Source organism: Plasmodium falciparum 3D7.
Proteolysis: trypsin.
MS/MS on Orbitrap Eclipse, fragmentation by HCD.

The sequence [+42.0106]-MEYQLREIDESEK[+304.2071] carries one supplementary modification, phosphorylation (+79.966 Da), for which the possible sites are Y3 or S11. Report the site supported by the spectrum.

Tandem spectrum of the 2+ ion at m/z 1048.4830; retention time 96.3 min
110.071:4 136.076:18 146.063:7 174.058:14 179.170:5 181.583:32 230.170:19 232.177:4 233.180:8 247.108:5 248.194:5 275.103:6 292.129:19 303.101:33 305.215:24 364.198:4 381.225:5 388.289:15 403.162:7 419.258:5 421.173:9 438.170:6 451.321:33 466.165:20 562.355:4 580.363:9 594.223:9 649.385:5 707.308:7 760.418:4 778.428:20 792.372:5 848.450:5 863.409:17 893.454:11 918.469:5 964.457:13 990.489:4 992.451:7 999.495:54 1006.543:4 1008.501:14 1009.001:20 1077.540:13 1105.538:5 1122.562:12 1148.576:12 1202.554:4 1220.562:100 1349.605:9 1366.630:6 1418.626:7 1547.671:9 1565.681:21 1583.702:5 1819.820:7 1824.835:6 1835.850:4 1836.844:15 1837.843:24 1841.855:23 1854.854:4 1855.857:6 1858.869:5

The site that agrees with b3 at 466.165, b6 at 863.409 and b9 at 1220.562 is S11 and not Y3. It sits on S11: [+42.0106]-MEYQLREIDES[+79.9663]EK[+304.2071].

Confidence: 0.99
Marked peaks: 451.321 = y1 | 580.363 = y2 | 174.058 = b1 | 303.101 = b2 | 466.165 = b3 | 594.223 = b4 | 707.308 = b5 | 863.409 = b6 | 992.451 = b7 | 1105.538 = b8 | 1220.562 = b9 | 1349.605 = b10 | 562.355 = y2-18 | 649.385 = y3-98 | 778.428 = y4-98 | 893.454 = y5-98 | 1006.543 = y6-98 | 848.450 = y11-98^2 | 1202.554 = b9-18 | 1418.626 = b11-98 | 1547.671 = b12-98 | 146.063 = a1 | 275.103 = a2 | 438.170 = a3 | 964.457 = a7 | 1077.540 = a8 | 999.495 = precursor-98^2 | 292.129 = int. YQ | 403.162 = int. EYQ-18 | 421.173 = int. EYQ | 136.076 = imm Y | 305.215 = whole tag